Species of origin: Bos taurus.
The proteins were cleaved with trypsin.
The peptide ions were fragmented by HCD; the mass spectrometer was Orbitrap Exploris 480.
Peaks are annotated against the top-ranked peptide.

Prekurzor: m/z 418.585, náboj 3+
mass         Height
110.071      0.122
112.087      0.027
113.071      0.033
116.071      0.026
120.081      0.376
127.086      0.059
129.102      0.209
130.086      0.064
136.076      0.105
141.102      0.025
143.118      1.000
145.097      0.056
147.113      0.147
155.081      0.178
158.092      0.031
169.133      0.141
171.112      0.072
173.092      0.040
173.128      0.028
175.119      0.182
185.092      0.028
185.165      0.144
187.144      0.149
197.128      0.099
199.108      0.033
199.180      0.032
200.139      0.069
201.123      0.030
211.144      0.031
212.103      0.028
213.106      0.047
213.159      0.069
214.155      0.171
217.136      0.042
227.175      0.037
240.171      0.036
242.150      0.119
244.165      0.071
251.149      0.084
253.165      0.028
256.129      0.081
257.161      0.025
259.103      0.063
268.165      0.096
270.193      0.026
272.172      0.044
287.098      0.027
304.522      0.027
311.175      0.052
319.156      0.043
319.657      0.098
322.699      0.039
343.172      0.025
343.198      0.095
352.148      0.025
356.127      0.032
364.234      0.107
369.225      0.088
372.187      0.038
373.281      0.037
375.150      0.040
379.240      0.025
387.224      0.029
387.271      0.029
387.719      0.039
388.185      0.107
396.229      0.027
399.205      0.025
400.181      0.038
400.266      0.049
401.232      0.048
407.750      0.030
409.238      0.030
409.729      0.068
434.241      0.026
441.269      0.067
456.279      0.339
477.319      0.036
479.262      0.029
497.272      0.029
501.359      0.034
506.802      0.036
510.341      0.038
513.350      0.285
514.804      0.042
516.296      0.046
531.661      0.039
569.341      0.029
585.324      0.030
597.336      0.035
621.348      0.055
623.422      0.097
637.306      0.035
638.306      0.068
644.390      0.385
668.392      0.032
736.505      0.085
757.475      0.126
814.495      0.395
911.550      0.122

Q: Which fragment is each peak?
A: y1+ at 147.113, y2+ at 244.165, y3+ at 400.266, y4+ at 513.350, y5+ at 644.390, y5++ at 322.699, y6+ at 757.475, y6++ at 379.240, y7+ at 814.495, y7++ at 407.750, y8+ at 911.550, y8++ at 456.279, y8+++ at 304.522, y9++ at 506.802, b1+ at 171.112, b2+ at 242.150, b3+ at 343.198, b5+ at 497.272, y1-H2O+ at 129.102, y1-NH3+ at 130.086, b5-H2O+ at 479.262, a1+ at 143.118, a2+ at 214.155, internal PG-CO at 127.086, internal AT-CO at 145.097, internal PG at 155.081, internal AT at 173.092, internal TP at 199.108, internal TPG at 256.129, internal PGL at 268.165, internal IR at 270.193, internal PGLM at 399.205, internal MIR at 401.232, internal PGLMIR at 668.392, R-NH3 immonium at 112.087

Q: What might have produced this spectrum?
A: (+57.02)-LATPGLMIRPK
Probability correct: 85%